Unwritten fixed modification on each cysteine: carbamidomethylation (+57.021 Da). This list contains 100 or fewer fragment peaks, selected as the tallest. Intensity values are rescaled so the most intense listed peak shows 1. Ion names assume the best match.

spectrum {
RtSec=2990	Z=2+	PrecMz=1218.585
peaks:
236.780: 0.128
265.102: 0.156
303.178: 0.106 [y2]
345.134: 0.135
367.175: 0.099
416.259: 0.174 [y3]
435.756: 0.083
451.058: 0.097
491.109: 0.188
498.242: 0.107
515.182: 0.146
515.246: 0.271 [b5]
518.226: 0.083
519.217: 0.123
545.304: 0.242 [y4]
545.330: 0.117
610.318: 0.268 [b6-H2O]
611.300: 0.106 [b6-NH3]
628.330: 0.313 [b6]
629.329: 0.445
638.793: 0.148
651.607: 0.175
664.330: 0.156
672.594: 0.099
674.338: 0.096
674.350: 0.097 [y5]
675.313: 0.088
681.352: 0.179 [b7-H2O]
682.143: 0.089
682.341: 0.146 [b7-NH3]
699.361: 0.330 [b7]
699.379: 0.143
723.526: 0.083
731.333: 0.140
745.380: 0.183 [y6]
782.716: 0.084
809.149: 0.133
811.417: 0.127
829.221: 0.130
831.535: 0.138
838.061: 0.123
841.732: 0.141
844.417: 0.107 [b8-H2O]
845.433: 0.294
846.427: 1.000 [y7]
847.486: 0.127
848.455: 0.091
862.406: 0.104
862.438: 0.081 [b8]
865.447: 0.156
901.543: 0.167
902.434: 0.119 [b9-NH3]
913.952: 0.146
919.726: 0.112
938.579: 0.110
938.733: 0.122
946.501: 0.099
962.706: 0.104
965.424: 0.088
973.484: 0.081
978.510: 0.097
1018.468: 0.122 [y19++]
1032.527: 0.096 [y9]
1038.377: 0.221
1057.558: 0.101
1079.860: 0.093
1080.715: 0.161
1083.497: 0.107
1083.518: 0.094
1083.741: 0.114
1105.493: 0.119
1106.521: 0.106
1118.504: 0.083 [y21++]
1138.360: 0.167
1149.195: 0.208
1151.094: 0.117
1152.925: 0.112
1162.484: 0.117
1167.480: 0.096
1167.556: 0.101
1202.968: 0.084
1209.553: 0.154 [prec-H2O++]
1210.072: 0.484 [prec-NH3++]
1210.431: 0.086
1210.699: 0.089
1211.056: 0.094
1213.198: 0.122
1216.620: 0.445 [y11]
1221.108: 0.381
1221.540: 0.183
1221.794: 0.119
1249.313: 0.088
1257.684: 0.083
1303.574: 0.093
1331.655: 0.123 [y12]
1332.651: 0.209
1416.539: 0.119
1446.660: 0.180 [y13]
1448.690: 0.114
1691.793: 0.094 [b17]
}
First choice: SIAENIAYGADDPSSVTAEEIQR, 0.99
Calculated mass: 2435.1452 Da; Intensity explained: 36%; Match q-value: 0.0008; Protein match: ATP-binding cassette sub-family B member 10, mitochondrial (ABCB10, Q9NRK6); Species: Homo sapiens; Precursor neutral mass: 2435.155 Da; Order taken from the database: S1-I2, A3-E4, G9-A10, P13-S14, S15-V16, Q22-R23

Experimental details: The sample was sourced from Homo sapiens. Conditions of this sample: strain: FreeStyle 293-F; material: cells; treatment: biotinylated GCGR agonist; dose: 1 µM; time: 10 min. The protein sample was treated with trypsin for digestion.